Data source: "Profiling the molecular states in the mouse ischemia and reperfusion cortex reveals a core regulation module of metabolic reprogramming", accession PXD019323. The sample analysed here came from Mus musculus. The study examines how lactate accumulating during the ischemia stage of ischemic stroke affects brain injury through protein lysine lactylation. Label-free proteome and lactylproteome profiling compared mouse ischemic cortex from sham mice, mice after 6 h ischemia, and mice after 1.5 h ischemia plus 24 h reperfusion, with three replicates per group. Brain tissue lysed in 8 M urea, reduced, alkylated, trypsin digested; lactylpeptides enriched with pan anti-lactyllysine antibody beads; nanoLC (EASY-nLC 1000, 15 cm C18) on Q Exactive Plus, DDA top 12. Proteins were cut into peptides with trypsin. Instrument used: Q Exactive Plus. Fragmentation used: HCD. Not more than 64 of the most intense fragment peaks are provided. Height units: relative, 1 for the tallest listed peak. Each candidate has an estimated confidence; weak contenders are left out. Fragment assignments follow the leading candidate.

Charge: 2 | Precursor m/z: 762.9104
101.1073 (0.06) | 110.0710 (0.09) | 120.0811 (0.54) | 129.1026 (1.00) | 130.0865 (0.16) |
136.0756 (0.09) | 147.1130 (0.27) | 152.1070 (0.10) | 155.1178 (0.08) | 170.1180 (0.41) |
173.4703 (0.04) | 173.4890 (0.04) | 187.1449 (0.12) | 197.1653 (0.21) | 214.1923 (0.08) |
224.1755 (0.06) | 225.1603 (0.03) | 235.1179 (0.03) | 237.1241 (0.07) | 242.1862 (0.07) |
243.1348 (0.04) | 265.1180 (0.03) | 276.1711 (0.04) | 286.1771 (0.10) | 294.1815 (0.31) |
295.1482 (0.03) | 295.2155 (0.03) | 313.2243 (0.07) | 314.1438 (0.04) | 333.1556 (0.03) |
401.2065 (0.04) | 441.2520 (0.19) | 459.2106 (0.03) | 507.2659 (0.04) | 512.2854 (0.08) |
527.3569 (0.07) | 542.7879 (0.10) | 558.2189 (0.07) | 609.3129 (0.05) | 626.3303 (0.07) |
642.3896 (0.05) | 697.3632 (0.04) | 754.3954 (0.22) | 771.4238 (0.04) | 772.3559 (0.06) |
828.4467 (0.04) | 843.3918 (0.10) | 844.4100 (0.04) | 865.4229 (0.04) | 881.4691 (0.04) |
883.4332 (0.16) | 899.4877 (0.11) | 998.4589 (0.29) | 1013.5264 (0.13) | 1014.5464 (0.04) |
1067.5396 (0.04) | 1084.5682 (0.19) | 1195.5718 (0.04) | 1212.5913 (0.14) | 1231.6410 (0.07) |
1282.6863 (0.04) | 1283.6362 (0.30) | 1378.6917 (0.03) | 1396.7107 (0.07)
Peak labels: 147.1130 = y1; 294.1815 = y2; 441.2520 = y3; 512.2854 = y4; 626.3303 = y5; 697.3632 = y6; 754.3954 = y7; 883.4332 = y8; 998.4589 = y9; 1212.5913 = y10; 1283.6362 = y11; 1396.7107 = y12; 242.1862 = b2; 313.2243 = b3; 527.3569 = b4; 642.3896 = b5; 771.4238 = b6; 828.4467 = b7; 899.4877 = b8; 1013.5264 = b9; 507.2659 = b9 2+; 1084.5682 = b10; 542.7879 = b10 2+; 1231.6410 = b11; 1378.6917 = b12; 129.1026 = y1-H2O; 130.0865 = y1-NH3; 276.1711 = y2-H2O; 609.3129 = y5-NH3; 865.4229 = y8-H2O; 1195.5718 = y10-NH3; 224.1755 = b2-H2O; 225.1603 = b2-NH3; 295.2155 = b3-H2O; 881.4691 = b8-H2O; 1067.5396 = b10-NH3; 101.1073 = a1; 214.1923 = a2; 286.1771 = AK[+86.0368] internal; 314.1438 = GANA internal; 333.1556 = NAF internal; 401.2065 = AK[+86.0368]D internal; 459.2106 = K[+86.0368]DE internal; 120.0811 = F immonium
Proposed peptide: KIAK[+86.0368]DEGANAFFK
ID confidence: 0.90
Next best: none
Modified residues: hydroxyisobutyrylation on K4 | Calculated mass: 1523.7984 Da | Matched intensity: 76% | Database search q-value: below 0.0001 | Taxon: Mus musculus | Precursor neutral mass: 1523.806 Da